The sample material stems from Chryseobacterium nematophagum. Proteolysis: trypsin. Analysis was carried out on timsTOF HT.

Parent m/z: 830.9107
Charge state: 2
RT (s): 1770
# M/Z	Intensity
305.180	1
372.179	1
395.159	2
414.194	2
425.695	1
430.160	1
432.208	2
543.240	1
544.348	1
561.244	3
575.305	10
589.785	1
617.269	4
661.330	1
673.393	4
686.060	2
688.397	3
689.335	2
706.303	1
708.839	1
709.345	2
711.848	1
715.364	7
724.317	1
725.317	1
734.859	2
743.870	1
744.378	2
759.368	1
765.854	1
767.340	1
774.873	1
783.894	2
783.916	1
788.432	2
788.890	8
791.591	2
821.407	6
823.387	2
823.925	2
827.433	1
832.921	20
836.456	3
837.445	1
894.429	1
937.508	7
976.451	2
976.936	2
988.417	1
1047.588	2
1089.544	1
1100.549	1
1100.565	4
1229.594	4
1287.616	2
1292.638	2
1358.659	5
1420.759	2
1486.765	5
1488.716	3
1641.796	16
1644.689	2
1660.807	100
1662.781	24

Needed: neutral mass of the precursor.
A neutral mass of 1659.807 Da follows from (m/z − 1.00728) × 2.

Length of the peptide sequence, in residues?
A total of 14 residues.

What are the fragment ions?
y(5)	544.348
y(6)	673.393
y(7)	836.456
y(8)	937.508
y(9)	1100.565
y(10)	1229.594
y(11)	1358.659
y(12)	1486.765
y(12)^2	743.870
b(4)	432.208
b(5)	561.244
b(6)	724.317
b(8)	988.417
y(12)-H2O^2	734.859
b(4)-H2O	414.194
b(5)-H2O	543.240
b(6)-H2O	706.303
parent	1660.807
y(12)^2 iso1	744.378

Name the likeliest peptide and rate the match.
SSKEEYTYENGLLK - 0.99